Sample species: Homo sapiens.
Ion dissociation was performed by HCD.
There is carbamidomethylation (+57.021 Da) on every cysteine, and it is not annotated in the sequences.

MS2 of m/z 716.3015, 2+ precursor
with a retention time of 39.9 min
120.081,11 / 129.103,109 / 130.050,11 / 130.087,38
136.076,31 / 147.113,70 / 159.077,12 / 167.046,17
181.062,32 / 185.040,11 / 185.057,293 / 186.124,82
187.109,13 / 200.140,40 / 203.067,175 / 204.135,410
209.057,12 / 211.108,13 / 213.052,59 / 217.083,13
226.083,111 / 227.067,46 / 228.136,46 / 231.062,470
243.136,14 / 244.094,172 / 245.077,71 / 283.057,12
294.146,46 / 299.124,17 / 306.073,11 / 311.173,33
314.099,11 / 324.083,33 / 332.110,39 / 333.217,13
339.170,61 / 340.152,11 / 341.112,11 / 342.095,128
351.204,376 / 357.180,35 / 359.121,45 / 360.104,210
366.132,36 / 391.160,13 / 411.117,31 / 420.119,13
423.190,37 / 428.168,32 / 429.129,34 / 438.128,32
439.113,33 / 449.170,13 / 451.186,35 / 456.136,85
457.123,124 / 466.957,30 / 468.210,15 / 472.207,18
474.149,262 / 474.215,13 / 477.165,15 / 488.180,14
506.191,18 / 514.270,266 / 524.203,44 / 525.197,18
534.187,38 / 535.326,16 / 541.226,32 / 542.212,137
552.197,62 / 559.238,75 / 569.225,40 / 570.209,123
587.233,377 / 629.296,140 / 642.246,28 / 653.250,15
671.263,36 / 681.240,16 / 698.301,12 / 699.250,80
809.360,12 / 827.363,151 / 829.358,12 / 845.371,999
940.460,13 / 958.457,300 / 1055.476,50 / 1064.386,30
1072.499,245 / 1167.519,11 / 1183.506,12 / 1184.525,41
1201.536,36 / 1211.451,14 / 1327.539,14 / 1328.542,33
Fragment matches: 147.11 -> y1 +K, 204.14 -> y2 +G, 351.20 -> y3 +F, 514.27 -> y4 +Y, 629.30 -> y5 +D, 845.37 -> y7 +ES, 423.19 -> y7^2, 958.46 -> y8 +L, 1072.50 -> y9 +N, 1201.54 -> y10 +E, 231.06 -> b2 +DD, 360.10 -> b3 +E, 474.15 -> b4 +N, 587.23 -> b5 +L, 129.10 -> y1-18, 130.09 -> y1-17, 186.12 -> y2-18, 187.11 -> y2-17, 827.36 -> y7-18, 1055.48 -> y9-17, 1184.53 -> y10-17, 213.05 -> b2-18, 342.10 -> b3-18, 456.14 -> b4-18, 457.12 -> b4-17, 569.23 -> b5-18, 570.21 -> b5-17, 699.25 -> b6-17, 1211.45 -> b10-17, 203.07 -> a2, 332.11 -> a3, 559.24 -> a5, 200.14 -> int NL-28, 217.08 -> int ES, 226.08 -> int EN-18, 227.07 -> int DE-18, 228.14 -> int NL, 243.14 -> int LE, 244.09 -> int EN, 245.08 -> int DE, 339.17 -> int ENL-18, 341.11 -> int DEN-18, 357.18 -> int ENL, 359.12 -> int DEN, 366.13 -> int SDY, 472.21 -> int DENL, 120.08 -> Imm-F, 136.08 -> Imm-Y
Proposed peptides:
1. DDENLESDYFGK, 0.99
PTMs: none; Precursor error: +3.3 ppm; Share of listed intensity explained: 81%; Protein: Interleukin-18 (IL18, Q14116); Location: 29-40